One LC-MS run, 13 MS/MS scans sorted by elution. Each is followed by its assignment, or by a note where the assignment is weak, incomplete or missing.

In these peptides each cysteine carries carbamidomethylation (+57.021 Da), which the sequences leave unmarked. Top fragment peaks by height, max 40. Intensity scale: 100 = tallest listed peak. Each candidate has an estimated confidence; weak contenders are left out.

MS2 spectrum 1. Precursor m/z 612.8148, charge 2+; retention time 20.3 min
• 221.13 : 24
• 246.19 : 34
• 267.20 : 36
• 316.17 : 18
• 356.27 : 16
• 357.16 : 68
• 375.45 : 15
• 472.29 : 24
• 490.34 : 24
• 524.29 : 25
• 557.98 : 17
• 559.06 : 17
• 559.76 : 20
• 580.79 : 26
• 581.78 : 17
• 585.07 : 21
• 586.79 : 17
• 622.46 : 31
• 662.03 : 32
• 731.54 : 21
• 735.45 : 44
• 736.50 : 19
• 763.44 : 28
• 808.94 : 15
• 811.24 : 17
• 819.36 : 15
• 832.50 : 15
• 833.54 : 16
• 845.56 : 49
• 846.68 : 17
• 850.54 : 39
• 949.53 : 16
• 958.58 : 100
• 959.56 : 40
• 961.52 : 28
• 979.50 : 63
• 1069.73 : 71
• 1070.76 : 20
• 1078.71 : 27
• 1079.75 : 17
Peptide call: [+27.9949]-HTLNQIDEVK [leaning]; or HT[+27.9949]LNQIDEVK [doubtful]
The peaks do not settle the modification site.
Neutral mass: 1223.615 Da
Fragment matches (best match): 246.19 [y2], 267.20 [b2], 375.45 [y3], 472.29 [y4-H2O], 490.34 [y4], 622.46 [b5], 731.54 [y6], 735.45 [b6], 736.50 [b6 13C], 832.50 [b7-H2O], 833.54 [b7-NH3], 845.56 [y7], 846.68 [y7 13C], 850.54 [b7], 958.58 [y8], 959.56 [y8 13C], 961.52 [b8-H2O], 979.50 [b8], 1078.71 [b9], 1079.75 [b9 13C]

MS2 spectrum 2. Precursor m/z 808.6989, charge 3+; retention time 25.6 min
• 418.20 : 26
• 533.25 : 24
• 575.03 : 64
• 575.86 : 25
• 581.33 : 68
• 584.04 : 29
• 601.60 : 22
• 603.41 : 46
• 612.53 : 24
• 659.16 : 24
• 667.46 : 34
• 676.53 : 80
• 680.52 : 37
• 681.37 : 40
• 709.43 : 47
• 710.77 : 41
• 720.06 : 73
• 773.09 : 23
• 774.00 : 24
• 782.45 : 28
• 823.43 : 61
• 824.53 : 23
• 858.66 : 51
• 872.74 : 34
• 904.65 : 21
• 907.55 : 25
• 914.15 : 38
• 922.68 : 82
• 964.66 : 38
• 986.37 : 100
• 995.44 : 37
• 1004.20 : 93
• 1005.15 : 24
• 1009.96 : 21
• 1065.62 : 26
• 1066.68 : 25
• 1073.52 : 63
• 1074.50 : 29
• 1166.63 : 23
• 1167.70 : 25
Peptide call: RPGGEPSPEGTTGQSYNQYS[+27.9949]QR [fairly confident]
Mods: formylation on S20
Share of listed intensity explained: 69%
Neutral mass: 2423.075 Da
Fragment matches: 418.20 [y3], 533.25 [b11^2], 581.33 [y4], 584.04 [b12^2], 601.60 [y9^2], 612.53 [b13^2], 676.53 [b14^2], 680.52 [y11^2], 681.37 [b7], 709.43 [y5], 720.06 [b15^2], 823.43 [y6], 824.53 [y6 13C], 858.66 [b17^2], 872.74 [y15^2], 907.55 [b9], 922.68 [b18^2], 964.66 [y17^2], 986.37 [y7], 1004.20 [b19^2], 1065.62 [b11], 1073.52 [y8], 1074.50 [y8 13C], 1166.63 [b12]

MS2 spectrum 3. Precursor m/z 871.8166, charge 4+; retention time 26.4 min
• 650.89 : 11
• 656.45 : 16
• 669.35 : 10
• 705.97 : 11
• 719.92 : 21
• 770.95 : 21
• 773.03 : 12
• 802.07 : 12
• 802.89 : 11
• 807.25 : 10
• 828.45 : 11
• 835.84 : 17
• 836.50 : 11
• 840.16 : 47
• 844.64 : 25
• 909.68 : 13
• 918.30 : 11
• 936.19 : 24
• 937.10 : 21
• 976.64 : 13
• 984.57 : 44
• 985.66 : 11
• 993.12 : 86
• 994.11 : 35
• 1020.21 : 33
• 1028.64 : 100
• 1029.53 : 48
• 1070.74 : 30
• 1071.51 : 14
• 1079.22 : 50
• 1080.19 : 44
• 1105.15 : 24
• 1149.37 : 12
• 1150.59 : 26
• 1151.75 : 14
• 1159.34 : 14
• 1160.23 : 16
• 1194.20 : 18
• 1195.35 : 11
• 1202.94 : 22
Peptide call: CDQHTDCYSCTANTN[+0.9840]DCHWCNDHCVPR [tentative]; or CDQHTDCYSCTAN[+0.9840]TNDCHWCNDHCVPR [doubtful]; or CDQHTDCYSCTANTNDCHWCN[+0.9840]DHCVPR [doubtful]
The peaks do not settle the modification site.
Neutral mass: 3483.237 Da
Fragment matches (best match): 770.95 [y11^2], 807.25 [b13^2], 828.45 [y12^2], 993.12 [y15^2], 1028.64 [y16^2], 1070.74 [y25^3], 1079.22 [y17^2], 1149.37 [b9-H2O], 1159.34 [y18^2], 1202.94 [y19^2]

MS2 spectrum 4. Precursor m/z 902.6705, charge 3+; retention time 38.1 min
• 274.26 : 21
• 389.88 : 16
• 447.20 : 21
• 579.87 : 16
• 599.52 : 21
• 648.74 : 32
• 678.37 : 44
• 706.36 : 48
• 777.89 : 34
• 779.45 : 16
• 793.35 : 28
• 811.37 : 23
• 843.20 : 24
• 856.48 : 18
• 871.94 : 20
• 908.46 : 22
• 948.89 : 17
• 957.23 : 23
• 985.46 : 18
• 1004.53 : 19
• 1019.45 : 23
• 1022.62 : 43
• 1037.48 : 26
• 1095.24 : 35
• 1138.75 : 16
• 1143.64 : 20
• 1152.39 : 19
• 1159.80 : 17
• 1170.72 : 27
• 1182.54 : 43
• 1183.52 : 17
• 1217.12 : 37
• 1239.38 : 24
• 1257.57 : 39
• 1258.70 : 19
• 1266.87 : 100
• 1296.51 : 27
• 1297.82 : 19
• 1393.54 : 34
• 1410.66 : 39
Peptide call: HLVCN[-17.0265]GDQDCLDGSDEDDCEDVR [leaning]; or HLVCNGDQ[-17.0265]DCLDGSDEDDCEDVR [doubtful]
The peaks do not settle the modification site.
Neutral mass: 2704.990 Da
Fragment matches (best match): 274.26 [y2], 648.74 [y11^2 or b11^2], 678.37 [y5], 777.89 [b14^2], 779.45 [b7], 793.35 [y6], 843.20 [y14^2], 908.46 [y7], 957.23 [b17^2], 1004.53 [b9-H2O], 1019.45 [y8-H2O], 1037.48 [y8], 1095.24 [b19^2], 1152.39 [y9], 1159.80 [b20^2], 1182.54 [b10], 1183.52 [b10 13C], 1217.12 [b21^2], 1239.38 [y10], 1257.57 [b22-H2O^2], 1266.87 [b22^2], 1296.51 [y11], 1410.66 [b12]

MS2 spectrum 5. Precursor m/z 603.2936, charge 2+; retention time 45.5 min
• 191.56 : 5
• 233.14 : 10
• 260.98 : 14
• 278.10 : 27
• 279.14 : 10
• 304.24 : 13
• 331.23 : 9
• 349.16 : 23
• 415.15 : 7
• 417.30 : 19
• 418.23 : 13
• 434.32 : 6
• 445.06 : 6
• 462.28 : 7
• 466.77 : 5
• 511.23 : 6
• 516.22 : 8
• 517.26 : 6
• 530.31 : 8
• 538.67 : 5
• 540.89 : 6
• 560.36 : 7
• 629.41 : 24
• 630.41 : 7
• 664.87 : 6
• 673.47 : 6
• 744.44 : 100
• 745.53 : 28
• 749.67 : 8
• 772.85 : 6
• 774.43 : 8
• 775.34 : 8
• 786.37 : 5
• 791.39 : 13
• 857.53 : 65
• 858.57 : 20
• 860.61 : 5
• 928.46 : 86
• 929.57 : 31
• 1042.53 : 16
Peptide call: YNALDLTNN[-17.0265]GK [tentative]; or YNALDLTN[-17.0265]NGK [doubtful]
The peaks do not settle the modification site.
Neutral mass: 1204.573 Da
Fragment matches (best match): 260.98 [b2-NH3], 278.10 [b2], 331.23 [b3-H2O], 349.16 [b3], 415.15 [y4], 434.32 [a4], 462.28 [b4], 516.22 [y5], 560.36 [b5-NH3], 629.41 [y6], 630.41 [y6 13C], 673.47 [b6-NH3], 744.44 [y7], 745.53 [y7 13C], 774.43 [b7-NH3], 791.39 [b7], 857.53 [y8], 858.57 [y8 13C], 928.46 [y9], 929.57 [y9 13C], 1042.53 [y10]

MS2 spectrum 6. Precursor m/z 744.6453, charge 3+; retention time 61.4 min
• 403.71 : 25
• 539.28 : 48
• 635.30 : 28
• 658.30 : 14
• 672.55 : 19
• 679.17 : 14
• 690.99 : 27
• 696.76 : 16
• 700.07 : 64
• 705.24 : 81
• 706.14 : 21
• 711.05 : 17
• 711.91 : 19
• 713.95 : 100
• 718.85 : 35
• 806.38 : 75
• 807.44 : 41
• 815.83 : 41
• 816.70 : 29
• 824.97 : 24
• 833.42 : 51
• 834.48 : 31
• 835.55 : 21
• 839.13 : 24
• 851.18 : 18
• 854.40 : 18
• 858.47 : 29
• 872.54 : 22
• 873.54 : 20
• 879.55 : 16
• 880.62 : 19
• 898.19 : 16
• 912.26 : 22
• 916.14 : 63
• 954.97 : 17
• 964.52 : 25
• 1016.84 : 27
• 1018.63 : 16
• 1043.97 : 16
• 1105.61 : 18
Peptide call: not identified
Neutral mass: 2230.914 Da

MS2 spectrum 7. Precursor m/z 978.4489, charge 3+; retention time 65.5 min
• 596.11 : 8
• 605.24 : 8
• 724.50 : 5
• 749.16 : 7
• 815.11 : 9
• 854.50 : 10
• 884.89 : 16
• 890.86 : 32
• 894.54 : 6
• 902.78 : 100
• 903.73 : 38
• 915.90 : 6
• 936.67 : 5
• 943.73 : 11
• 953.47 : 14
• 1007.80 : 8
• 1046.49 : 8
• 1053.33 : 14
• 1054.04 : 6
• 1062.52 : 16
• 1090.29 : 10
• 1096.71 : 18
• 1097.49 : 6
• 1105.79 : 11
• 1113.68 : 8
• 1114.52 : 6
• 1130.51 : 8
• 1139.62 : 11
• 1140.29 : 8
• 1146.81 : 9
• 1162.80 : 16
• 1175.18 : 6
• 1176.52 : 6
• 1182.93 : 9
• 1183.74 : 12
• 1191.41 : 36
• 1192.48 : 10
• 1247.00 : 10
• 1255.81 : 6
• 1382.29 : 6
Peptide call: YTCQGNSW[+31.9898]TPPISNSLTCEKDTLTK [tentative]
Neutral mass: 2932.325 Da
Fragment matches: 724.50 [b6], 749.16 [y13^2], 890.86 [y23^3], 902.78 [y16^2], 953.47 [y17^2], 1062.52 [y18^2], 1096.71 [y19-H2O^2], 1105.79 [y19^2], 1130.51 [b9], 1162.80 [y20^2], 1191.41 [y21^2]

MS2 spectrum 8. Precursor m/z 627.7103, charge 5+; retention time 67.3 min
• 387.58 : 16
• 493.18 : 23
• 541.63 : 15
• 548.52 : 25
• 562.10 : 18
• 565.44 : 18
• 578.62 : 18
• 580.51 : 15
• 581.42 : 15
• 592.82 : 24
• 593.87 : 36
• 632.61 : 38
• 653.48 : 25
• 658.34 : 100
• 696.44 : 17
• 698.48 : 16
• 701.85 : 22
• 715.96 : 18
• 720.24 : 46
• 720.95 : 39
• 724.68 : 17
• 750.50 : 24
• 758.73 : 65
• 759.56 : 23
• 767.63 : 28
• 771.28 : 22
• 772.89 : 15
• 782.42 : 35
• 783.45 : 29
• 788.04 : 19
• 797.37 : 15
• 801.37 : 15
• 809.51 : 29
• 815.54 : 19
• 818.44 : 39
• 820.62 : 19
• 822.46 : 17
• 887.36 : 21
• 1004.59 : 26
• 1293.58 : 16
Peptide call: VSEADSSNADWVTKQLNEINYEDHKLK via the M+1 peak [leaning]
Neutral mass: 3133.515 Da (M+1 peak)
Fragment matches: 580.51 [y9^2], 658.34 [y16^3 or b7-H2O], 701.85 [y11^2], 720.24 [y17^3], 758.73 [y18^3 or y12^2], 782.42 [y19^3], 822.46 [y13^2]

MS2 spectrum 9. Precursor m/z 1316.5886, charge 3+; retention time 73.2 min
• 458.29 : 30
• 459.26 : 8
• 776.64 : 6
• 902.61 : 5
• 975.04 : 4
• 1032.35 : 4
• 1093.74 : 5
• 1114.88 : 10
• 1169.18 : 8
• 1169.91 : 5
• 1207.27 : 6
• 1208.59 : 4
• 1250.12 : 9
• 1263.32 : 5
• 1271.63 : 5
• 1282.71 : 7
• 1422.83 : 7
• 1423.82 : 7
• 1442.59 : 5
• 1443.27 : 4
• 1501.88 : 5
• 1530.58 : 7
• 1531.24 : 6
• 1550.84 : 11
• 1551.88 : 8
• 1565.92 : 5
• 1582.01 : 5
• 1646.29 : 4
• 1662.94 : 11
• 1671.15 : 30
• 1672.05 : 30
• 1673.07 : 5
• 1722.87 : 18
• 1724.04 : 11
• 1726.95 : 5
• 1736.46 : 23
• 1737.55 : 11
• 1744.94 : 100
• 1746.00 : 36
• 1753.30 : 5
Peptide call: TPENYPNAGLTMN[+0.9840]YCRNPDADKGPWCFTTDPSVR via the M+2 peak [tentative]; or TPENYPNAGLTMNYCRN[+0.9840]PDADKGPWCFTTDPSVR via the M+2 peak [doubtful]; or TPENYPNAGLTMNYCRNPDADKGPWCFTTDPSVR via the M+3 peak [doubtful]
A deamidated peptide is hard to tell from a heavier isotope of the unmodified one.
Neutral mass: 3946.744 Da (M+2 peak)
Fragment matches (best match): 458.29 [y4], 459.26 [y4 13C], 975.04 [y17^2], 1032.35 [y18^2], 1114.88 [y29^3], 1169.18 [y30^3], 1250.12 [y32^3], 1422.83 [y12], 1423.82 [b25-H2O^2], 1501.88 [y25^2], 1530.58 [y26^2], 1550.84 [y13], 1551.88 [y13 13C], 1565.92 [y27^2], 1671.15 [y29^2], 1744.94 [b30^2]

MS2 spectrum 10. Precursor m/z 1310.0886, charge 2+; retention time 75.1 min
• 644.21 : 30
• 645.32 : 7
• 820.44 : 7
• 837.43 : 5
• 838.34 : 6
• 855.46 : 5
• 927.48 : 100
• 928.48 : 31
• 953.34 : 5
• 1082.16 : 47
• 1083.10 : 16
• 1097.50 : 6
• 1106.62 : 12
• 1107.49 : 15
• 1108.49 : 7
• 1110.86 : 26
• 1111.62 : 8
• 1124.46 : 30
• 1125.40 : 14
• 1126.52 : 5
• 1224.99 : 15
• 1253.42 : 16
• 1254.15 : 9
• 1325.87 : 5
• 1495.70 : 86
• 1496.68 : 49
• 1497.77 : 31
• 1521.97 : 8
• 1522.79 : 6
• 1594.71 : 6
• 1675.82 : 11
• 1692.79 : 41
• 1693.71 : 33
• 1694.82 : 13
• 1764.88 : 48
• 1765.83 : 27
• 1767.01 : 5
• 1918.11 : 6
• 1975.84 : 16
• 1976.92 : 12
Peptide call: no peptide assigned
Neutral mass: 2618.163 Da

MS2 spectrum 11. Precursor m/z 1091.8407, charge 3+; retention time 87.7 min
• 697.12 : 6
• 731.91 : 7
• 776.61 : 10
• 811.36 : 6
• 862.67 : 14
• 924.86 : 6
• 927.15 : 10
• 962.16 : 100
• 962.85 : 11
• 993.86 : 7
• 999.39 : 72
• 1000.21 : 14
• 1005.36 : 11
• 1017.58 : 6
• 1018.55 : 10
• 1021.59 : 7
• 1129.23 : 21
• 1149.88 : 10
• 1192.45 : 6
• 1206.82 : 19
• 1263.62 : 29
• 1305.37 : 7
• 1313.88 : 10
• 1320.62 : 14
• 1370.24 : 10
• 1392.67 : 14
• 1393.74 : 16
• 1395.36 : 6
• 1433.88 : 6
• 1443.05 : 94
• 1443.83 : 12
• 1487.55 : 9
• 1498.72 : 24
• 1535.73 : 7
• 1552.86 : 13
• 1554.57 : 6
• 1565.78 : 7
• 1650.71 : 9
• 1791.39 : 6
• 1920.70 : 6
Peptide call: FLEPFDIDDHQQVHCPYDQLQIYAN[-17.0265]GK [doubtful]
Neutral mass: 3272.500 Da
Fragment matches: 697.12 [y12^2], 776.61 [y7], 862.67 [b7], 962.16 [y24^3], 999.39 [y25-H2O^3 or y9-H2O], 1005.36 [y25^3], 1017.58 [y9], 1129.23 [b18^2], 1206.82 [y20^2], 1313.88 [b21^2], 1320.62 [y22^2], 1370.24 [b22^2], 1392.67 [y12], 1433.88 [y24-H2O^2], 1443.05 [y24^2], 1487.55 [b24^2], 1552.86 [y13]

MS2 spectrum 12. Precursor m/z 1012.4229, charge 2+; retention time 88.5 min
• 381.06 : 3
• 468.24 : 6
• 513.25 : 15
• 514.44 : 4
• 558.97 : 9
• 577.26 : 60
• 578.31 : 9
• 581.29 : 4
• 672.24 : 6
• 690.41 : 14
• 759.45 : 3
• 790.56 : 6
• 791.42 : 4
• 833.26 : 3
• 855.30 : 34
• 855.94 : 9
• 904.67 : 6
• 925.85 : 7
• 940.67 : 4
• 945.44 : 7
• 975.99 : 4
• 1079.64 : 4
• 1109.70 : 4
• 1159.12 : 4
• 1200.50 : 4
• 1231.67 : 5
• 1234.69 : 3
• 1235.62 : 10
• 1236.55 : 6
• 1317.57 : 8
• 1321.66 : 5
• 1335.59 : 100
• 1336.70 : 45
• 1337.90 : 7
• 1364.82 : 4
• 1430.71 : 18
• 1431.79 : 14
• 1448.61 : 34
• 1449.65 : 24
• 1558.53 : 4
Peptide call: unknown
Neutral mass: 2022.831 Da

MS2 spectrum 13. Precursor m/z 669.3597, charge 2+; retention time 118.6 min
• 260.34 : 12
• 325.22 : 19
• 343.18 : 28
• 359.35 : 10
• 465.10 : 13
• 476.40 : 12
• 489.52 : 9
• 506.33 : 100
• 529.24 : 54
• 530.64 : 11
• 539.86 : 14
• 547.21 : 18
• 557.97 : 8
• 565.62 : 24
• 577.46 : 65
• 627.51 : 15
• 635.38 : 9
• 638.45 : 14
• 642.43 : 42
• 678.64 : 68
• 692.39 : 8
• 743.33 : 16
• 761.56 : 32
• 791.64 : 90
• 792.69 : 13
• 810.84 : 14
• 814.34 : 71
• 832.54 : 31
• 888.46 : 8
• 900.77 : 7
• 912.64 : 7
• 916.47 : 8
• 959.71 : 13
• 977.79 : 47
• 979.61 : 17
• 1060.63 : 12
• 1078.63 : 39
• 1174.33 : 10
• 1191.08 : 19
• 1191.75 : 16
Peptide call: [+27.9949]-GSSTWLTAFVLK [tentative]; or GS[+27.9949]STWLTAFVLK [doubtful]; or GSS[+27.9949]TWLTAFVLK [doubtful]; or GSST[+27.9949]WLTAFVLK [doubtful]
The peaks do not settle the modification site.
Neutral mass: 1336.705 Da
Fragment matches (best match): 260.34 [y2 or b3], 343.18 [b4-H2O], 359.35 [y3], 489.52 [y8^2 or y4-NH3], 506.33 [y4], 529.24 [b5-H2O], 539.86 [y9^2], 547.21 [b5], 577.46 [y5], 642.43 [b6-H2O], 678.64 [y6], 743.33 [b7-H2O], 761.56 [b7], 791.64 [y7], 792.69 [y7 13C], 832.54 [b8], 959.71 [y8-H2O], 977.79 [y8], 979.61 [b9], 1060.63 [b10-H2O], 1078.63 [y9 or b10], 1191.75 [b11]

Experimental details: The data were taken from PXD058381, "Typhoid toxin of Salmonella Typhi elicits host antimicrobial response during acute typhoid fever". Source species: Homo sapiens. Plasma proteomics of human participants challenged with wild-type toxigenic or toxin-negative Salmonella Typhi, compared with uninfected baseline samples. The study asks which host proteins are released in response to typhoid toxin during bacteraemia. The proteins underwent trypsin digestion. The fragmentation method was CID, and the measurements were made on LTQ Orbitrap Elite. Fragment masses are of low resolution, good to about 0.5 m/z.